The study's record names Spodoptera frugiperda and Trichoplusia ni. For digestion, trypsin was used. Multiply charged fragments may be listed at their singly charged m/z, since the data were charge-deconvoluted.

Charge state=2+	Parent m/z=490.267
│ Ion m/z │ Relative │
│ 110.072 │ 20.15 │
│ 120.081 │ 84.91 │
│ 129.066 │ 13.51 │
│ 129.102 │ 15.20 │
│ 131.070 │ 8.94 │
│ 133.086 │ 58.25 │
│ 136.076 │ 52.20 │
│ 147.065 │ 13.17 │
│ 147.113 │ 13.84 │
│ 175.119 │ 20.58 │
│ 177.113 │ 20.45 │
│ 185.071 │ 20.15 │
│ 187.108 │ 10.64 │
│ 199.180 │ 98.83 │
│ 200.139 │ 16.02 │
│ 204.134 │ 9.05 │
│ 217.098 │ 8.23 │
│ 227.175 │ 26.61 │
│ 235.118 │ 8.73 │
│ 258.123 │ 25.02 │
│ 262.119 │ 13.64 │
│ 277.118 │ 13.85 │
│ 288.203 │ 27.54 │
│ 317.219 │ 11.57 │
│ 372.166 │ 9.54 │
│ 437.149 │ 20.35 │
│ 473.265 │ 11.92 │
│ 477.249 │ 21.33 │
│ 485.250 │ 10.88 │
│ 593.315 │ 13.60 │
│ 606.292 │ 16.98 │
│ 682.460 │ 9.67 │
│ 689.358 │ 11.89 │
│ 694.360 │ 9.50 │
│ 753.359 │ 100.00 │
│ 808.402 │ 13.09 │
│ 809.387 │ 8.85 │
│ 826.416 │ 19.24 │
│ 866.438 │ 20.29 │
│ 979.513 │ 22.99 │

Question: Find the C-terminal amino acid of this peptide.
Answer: Lysine, symbol K.

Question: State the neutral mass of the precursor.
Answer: 978.519 Da [(m/z − 1.00728) × 2].

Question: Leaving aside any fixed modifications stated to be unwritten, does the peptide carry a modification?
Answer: Reportable modification: yes; carbamidomethylation on C5.

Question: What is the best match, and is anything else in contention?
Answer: LLFEC[Carbamidomethyl]LGK
Chance of being right: 99%

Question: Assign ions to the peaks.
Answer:
| m/z | ion |
|---|---|
| 120.081 | F immonium |
| 129.102 | y_1-H2O |
| 147.113 | y_1 |
| 187.108 | y_2-NH3 |
| 199.180 | a_2 |
| 204.134 | y_2 |
| 227.175 | b_2 |
| 277.118 | internal FE |
| 317.219 | y_3 |
| 437.149 | internal FEC[Carbamidomethyl] |
| 477.249 | y_4 |
| 606.292 | y_5 |
| 753.359 | y_6 |
| 866.438 | y_7 |